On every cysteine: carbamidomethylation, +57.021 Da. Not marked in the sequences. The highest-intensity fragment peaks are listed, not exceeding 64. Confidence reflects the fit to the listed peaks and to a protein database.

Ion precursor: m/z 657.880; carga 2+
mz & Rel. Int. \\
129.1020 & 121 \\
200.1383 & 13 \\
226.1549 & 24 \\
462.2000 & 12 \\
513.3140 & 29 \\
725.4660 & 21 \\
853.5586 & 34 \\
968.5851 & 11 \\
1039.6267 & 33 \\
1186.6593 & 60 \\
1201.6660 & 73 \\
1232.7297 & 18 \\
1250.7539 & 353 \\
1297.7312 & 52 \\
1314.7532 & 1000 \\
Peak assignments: {"y4": 513.3140, "y6 +VL": 725.4660, "y7 +K": 853.5586, "y8 +D": 968.5851, "y9 +A": 1039.6267, "y10 +M[Oxidation]": 1186.6593, "b4": 462.2000, "precursor": 1314.7532}
Shortlist:
1. KM[Oxidation]ADKVLPQRI - fairly high
PTMs: oxidation on M2 | Monoisotopic mass: 1313.7489 Da | Share of listed intensity explained: 65% | Protein match: SWI/SNF-related matrix-associated actin-dependent regulator of chromatin subfamily D member 2 (SMARCD2, Q92925) | Species: Homo sapiens | Neutral mass: 1313.745 Da | Order not fixed by the main ion series: V6-L7, P8-I11

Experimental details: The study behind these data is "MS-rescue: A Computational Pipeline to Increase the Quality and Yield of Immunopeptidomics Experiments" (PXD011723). Species sampled: Homo sapiens. The experiment did not involve protease digestion of the sample. The instrument used was Orbitrap Fusion Lumos.